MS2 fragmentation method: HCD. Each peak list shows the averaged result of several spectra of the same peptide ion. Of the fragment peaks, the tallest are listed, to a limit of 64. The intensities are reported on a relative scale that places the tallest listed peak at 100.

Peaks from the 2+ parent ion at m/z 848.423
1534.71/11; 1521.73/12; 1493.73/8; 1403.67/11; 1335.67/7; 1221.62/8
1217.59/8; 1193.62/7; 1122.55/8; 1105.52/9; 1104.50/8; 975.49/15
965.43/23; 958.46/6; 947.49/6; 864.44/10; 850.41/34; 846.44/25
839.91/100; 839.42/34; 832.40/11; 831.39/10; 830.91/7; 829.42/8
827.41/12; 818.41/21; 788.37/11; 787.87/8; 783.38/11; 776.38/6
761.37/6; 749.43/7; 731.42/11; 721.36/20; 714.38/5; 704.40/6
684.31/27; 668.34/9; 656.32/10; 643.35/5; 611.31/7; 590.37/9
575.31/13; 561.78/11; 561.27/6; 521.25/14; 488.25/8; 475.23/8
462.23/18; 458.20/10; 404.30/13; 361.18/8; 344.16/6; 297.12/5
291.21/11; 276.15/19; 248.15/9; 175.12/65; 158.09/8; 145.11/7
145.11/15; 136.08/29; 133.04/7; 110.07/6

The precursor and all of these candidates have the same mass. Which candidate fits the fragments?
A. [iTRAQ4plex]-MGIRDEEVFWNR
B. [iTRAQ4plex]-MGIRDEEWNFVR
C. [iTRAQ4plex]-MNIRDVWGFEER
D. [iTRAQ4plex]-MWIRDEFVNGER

Candidate D. Ion matches (b and y): 12 for A, 9 for B, 4 for C and 22 for D.

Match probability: 0.99
Ions assigned:
175.12: y1
361.18: y3
475.23: y4
721.36: y6
850.41: y7
965.43: y8
561.27: y9^2
276.15: b1
462.23: b2
575.31: b3
731.42: b4
846.44: b5
975.49: b6
488.25: b6^2
1122.55: b7
561.78: b7^2
1221.62: b8
611.31: b8^2
1335.67: b9
668.34: b9^2
1521.73: b11
761.37: b11^2
158.09: y1-17
344.16: y3-17
458.20: y4-17
832.40: y7-18
1217.59: y10-17
1403.67: y11-17
714.38: b4-17
829.42: b5-17
958.46: b6-17
1105.52: b7-17
248.15: a1
947.49: a6
1193.62: a8
1493.73: a11
839.42: precursor-18^2
839.91: precursor-17^2
145.11: intact tag